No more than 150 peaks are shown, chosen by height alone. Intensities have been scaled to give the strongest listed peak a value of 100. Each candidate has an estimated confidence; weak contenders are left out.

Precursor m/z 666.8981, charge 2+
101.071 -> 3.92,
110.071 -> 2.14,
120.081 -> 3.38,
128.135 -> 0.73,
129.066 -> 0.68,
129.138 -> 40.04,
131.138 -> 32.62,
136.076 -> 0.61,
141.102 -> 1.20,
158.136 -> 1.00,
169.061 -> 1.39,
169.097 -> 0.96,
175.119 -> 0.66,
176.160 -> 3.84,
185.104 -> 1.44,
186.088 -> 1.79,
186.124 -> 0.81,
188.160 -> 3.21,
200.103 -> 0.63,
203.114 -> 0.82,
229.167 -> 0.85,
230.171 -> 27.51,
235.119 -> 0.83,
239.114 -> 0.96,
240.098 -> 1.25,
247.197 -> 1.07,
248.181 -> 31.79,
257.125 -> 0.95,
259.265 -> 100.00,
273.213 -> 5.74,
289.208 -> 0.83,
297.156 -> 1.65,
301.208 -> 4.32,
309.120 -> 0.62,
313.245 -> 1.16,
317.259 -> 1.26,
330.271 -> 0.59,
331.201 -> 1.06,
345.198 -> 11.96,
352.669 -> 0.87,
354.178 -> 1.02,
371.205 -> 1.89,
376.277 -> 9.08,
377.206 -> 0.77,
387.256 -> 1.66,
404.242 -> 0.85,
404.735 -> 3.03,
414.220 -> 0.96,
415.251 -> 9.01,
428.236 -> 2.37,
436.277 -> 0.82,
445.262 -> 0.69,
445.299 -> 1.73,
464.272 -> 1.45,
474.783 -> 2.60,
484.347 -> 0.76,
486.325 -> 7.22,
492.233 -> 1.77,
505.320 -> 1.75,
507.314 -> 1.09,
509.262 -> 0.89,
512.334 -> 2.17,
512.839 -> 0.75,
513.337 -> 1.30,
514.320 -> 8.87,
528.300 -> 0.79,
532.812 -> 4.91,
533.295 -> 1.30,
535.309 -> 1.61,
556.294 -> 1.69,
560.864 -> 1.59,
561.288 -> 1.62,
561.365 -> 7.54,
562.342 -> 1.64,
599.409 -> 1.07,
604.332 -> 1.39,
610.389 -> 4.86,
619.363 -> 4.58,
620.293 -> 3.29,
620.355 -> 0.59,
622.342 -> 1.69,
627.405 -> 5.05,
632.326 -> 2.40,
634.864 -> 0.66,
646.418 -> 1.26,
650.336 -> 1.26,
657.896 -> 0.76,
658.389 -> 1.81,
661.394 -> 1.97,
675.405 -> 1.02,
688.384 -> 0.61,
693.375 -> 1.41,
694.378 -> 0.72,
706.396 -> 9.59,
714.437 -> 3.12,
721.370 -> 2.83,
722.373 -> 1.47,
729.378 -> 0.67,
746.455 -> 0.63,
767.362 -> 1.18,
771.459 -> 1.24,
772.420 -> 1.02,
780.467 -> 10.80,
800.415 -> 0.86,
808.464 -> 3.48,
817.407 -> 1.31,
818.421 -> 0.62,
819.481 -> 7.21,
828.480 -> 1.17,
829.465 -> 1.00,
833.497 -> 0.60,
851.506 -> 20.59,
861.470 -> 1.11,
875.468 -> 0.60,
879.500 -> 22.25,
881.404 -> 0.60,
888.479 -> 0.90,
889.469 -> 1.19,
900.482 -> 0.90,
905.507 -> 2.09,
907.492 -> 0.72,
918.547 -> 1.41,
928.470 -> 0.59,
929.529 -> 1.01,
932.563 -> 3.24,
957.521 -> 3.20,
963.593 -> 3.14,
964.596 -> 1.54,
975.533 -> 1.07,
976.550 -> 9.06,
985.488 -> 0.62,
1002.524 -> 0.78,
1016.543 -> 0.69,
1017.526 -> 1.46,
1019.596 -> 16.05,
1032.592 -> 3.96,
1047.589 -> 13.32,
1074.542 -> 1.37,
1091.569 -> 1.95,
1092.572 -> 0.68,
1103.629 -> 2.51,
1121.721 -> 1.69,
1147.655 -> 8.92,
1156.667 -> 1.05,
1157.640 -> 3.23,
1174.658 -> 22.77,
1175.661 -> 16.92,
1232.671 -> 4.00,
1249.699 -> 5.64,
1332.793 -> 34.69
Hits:
* (+229.16)-ANVLSGGEK(+229.16)	99%
Modified residues: a TMT 6/10/11-plex tag on the N-terminus and a TMT 6/10/11-plex tag on K9
Intensity explained: 34%
Bonds covered: 8 of 8
Species: Bacillus subtilis
Neutral mass: 1331.782 Da
Stretches of unproven order: none
Assignments: 129.14 is tag reporter, 1332.79 is precursor, 131.14 is tag reporter, 230.17 is whole tag, 706.40 is y5, 376.28 is y1, 415.25 is b2, 514.32 is b3, 486.33 is a3, 819.48 is y6, 273.21 is a1, 627.41 is b4, 619.36 is y4, 301.21 is b1, 1032.59 is y8, 957.52 is b8, 714.44 is b5, 658.39 is precursor-NH3++, 505.32 is y2, 387.26 is a2, 562.34 is y3, 918.55 is y7, 771.46 is b6, 828.48 is b7, 599.41 is a4, 929.53 is a8, 657.90 is precursor-H2O++, 128.14 is tag reporter, 688.38 is y5-H2O

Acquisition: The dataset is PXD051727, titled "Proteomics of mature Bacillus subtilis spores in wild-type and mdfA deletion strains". The biological material was derived from Bacillus subtilis PY79. Recorded for this sample: strain: PY79; material: mature spores; extract: high pH reversed-phase peptide fraction; fraction: 5. Cleaved with trypsin. Spectrometer: Orbitrap Fusion.